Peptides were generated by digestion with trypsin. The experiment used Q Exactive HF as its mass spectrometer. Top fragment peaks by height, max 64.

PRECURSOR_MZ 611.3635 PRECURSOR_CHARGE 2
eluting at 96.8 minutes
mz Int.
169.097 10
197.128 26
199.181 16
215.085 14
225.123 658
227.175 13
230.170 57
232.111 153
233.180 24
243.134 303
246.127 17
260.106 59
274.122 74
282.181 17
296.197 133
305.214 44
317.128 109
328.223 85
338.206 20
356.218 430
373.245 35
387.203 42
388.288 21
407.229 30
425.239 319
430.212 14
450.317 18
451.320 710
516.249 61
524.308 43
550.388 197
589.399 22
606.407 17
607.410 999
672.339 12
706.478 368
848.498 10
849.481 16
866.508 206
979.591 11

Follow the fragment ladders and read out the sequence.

Precursor at m/z 611.3635 and 2+, hence neutral mass 1220.712 Da.

Take water plus a proton (19.018) as the start and read the y series from the C-terminus:
y1 451.320: +432.302 = K(+304.21)
y2 550.388: +99.068 = V
y3 607.410: +57.022 = G
y4 706.478: +99.068 = V
y5 866.508: +160.030 = C(+57.02)
y6 979.591: +113.083 = L/I
What is left from the last y ion to MH+: 242.13 = tentatively E + L/I, order unknown

b series, N-terminal end first, starting from the mass of a proton (1.007):
b2 243.134: +242.127 = tentatively E + L/I, order unknown
b3 356.218: +113.084 = L/I
b4 516.249: +160.031 = C(+57.02)
b 672.339: +156.090 = tentatively R, or G + V, order unknown
End of the b ladder to MH+ - H2O: 531.37 = tentatively K(+304.21) + V, order unknown

So far the sequence reads [gap 242.127]LC(cam)VGVK(tmtpro), with masses in place of the unread parts. Each L may be isoleucine.

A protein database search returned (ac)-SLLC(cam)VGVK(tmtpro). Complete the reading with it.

Gap 242.127 -> (ac)-SL (242.127)
Calculated mass 1220.712 Da; observed 1220.712 Da.

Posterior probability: 99%
Peak annotations:
- y1, 451.32
- y2, 550.39
- y3, 607.41
- y4, 706.48
- y5, 866.51
- y6, 979.59
- b2, 243.13
- b3, 356.22
- b4, 516.25
- b6, 672.34
- y3-H2O, 589.40
- y5-NH3, 849.48
- b2-H2O, 225.12
- b3-H2O, 338.21
- a3, 328.22
- internal LL-CO, 199.18
- internal LL, 227.18
- internal C(cam)V-CO, 232.11
- internal LC(cam)-CO, 246.13
- internal C(cam)V, 260.11
- internal LC(cam), 274.12
- internal C(cam)VG, 317.13
- internal LLC(cam), 387.20
- internal LC(cam)VG, 430.21
- tag ion, 305.21